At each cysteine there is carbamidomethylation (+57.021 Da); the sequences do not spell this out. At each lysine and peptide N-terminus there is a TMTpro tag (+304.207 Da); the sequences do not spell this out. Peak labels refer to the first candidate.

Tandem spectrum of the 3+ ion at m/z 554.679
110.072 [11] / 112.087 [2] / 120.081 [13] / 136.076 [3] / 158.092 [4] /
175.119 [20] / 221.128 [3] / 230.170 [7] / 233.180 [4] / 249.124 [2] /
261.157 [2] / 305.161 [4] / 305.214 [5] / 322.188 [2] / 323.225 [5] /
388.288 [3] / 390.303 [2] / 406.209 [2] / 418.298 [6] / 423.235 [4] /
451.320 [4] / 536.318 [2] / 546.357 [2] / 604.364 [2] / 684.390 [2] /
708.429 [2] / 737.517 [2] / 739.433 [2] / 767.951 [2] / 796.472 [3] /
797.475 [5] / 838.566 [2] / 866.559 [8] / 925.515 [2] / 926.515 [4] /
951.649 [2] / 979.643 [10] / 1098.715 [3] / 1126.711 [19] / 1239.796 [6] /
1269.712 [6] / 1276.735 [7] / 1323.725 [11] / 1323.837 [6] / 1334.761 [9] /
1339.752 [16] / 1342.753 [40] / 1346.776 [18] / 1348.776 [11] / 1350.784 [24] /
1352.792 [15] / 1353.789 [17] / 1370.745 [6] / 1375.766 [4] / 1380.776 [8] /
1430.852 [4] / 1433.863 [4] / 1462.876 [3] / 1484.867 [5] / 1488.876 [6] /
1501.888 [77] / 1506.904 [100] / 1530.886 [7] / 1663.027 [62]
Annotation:
175.119  y1 +R
322.188  y2 +F
423.235  y3 +T
536.318  y4 +I
796.472  y6 +IF
925.515  y7 +E
737.517  b1 +K
866.559  b2 +E
979.643  b3 +I
1126.711  b4 +F
1239.796  b5 +I
158.092  y1-17
305.161  y2-17
406.209  y3-17
838.566  a2
951.649  a3
1098.715  a4
112.087  Imm-R-17
120.081  Imm-F
305.214  whole tag
Best candidate: KEIFITFR
Reliability: 0.99
PTMs: only the fixed ones
Elemental formula: C67[13C]14H130N14[15N]4O18
Share of listed intensity explained: 17%
Cleavages seen: 7 of 7
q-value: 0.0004
Protein match: DnaJ homolog subfamily A member 3, mitochondrial (DNAJA3, A0A9F3QUR9)
Protein's organism: Python bivittatus
Neutral mass: 1661.015 Da
Residues the ladder does not order: none

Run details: Sampled organism(s): Python bivittatus. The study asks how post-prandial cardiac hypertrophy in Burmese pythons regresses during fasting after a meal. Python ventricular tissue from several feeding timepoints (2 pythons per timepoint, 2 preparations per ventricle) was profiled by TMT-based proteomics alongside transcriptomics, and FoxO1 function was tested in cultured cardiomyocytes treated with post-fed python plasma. Experimental condition: material: heart ventricle tissue; mixed: pooled feeding timepoints (TMT multiplex). The proteins underwent trypsin digestion. The instrument in this experiment was Q Exactive HF-X. The peak lists were processed by MaxQuant, which moves fragments of known charge to their 1+ m/z.